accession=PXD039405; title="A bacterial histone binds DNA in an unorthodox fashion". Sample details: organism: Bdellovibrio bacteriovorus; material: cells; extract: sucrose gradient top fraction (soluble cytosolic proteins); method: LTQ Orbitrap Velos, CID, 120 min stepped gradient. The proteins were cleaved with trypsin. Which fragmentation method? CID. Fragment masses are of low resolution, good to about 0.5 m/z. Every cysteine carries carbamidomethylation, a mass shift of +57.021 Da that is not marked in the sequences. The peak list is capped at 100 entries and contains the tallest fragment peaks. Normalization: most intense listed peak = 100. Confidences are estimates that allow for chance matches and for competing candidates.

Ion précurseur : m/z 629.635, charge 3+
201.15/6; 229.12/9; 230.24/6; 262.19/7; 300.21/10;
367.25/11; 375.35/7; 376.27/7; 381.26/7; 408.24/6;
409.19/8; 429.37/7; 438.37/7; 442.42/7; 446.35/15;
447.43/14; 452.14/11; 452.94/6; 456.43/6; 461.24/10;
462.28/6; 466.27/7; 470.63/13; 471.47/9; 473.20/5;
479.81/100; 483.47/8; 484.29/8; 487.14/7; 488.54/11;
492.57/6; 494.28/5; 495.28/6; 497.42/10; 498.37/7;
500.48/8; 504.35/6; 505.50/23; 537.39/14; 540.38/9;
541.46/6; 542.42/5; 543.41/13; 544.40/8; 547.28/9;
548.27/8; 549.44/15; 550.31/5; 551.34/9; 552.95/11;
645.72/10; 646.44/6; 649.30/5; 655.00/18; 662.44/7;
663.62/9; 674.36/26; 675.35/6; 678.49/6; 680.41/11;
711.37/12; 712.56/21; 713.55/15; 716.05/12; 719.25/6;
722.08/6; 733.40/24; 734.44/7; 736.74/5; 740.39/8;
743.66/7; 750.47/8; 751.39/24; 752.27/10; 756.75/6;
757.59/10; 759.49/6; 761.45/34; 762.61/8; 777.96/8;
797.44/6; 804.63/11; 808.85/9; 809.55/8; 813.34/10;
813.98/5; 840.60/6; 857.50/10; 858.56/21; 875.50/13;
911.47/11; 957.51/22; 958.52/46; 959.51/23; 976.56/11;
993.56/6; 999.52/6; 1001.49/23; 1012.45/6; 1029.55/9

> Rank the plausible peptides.
- DNHLVTACTNSIDALDK (confidence 0.99)

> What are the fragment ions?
{"y9-H2O++": 479.81, "y9-H2O+": 958.52, "y7+": 761.45, "y6+": 674.36, "b7-H2O+": 733.40, "b7+": 751.39, "y9-H2O+ isotope": 959.51, "b13-H2O++": 712.56, "y12++ or b12-H2O++": 655.00, "y4+": 446.35, "y8+": 875.50, "b6+": 680.41, "y9+": 976.56, "b3+": 367.25, "b8+": 911.47, "b7+ isotope": 752.27, "b15++": 813.34, "a5+": 551.34, "y7+ isotope": 762.61, "y2+": 262.19, "y8++": 438.37, "y3+": 375.35, "y7++": 381.26, "b8++": 456.43, "y6+ isotope": 675.35, "b9+": 1012.45}